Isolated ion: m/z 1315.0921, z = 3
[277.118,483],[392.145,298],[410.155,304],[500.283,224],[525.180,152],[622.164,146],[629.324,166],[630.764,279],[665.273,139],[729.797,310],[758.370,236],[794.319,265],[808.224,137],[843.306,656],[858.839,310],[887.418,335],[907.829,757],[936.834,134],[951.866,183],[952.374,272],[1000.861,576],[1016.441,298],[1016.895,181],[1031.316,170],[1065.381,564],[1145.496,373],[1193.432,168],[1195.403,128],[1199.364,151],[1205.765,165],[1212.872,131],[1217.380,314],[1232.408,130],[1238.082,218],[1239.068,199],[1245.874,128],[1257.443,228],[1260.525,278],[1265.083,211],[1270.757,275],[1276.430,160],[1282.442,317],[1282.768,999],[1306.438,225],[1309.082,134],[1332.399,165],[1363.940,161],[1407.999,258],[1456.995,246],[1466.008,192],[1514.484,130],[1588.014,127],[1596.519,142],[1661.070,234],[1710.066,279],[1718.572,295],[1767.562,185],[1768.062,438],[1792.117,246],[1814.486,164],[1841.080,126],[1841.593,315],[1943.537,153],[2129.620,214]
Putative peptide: KKQDEEEEEDS(+79.97)EEEGEEGS(+79.97)EEDGEDM(+15.99)DEDFED 99%
Modifications: phosphorylation on S11, phosphorylation on S19 and oxidation on M26 | Matched intensity: 84% | Protein match: Peter Pan-like protein (PPAN, Q9ASU7) | Location: 314-345 | Organism: Arabidopsis thaliana | Measured neutral mass: 3942.254 Da | Stretches of unproven order: K1-D4, S11-E13, G15-E16, G18-E21, G23-E24, D27-E28, E31-D32
Fragment matches: y3 = 410.155, y4 = 525.180, y8 = 1031.316, y10 = 1217.380, y11 = 1332.399, y15 = 1814.486, y16 = 1943.537, y18 = 2129.620, b4 = 500.283, b5 = 629.324, b6 = 758.370, b7 = 887.418, b8 = 1016.441, b9 = 1145.496, b10 = 1260.525, b10^2+ = 630.764, b13^2+ = 843.306, b14^2+ = 907.829, b16^2+ = 1000.861, b17^2+ = 1065.381, b21^2+ = 1306.438, b22^2+ = 1363.940, b24^2+ = 1456.995, b25^2+ = 1514.484, b26^2+ = 1588.014, b28^2+ = 1710.066, b29^2+ = 1767.562, b30^2+ = 1841.080, y3-18 = 392.145, y10-18 = 1199.364, b11-98^2+ = 665.273, b12-98^2+ = 729.797, b13-98^2+ = 794.319, b14-98^2+ = 858.839, b16-98^2+ = 951.866, b21-98^2+ = 1257.443, b24-98^2+ = 1407.999, b27-98^2+ = 1596.519, b28-98^2+ = 1661.070, b29-98^2+ = 1718.572, b30-98^2+ = 1792.117, p-98^3+ = 1282.442, p-18^3+ = 1309.082, int FE = 277.118, b16-98^2+ isotope = 952.374, p-98^3+ isotope = 1282.768, b29^2+ isotope = 1768.062, b30^2+ isotope = 1841.593

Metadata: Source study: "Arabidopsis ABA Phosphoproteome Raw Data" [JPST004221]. Organism: Arabidopsis thaliana. The sample: strain: Col-0; genotype: wild type; material: root; treatment: abscisic acid (ABA); dose: 50 µM; time: 0 min; extract: phosphopeptide enrichment (HAMMOC). Digestion was done with trypsin. Fragmentation was carried out by HCD, with Q Exactive as the instrument.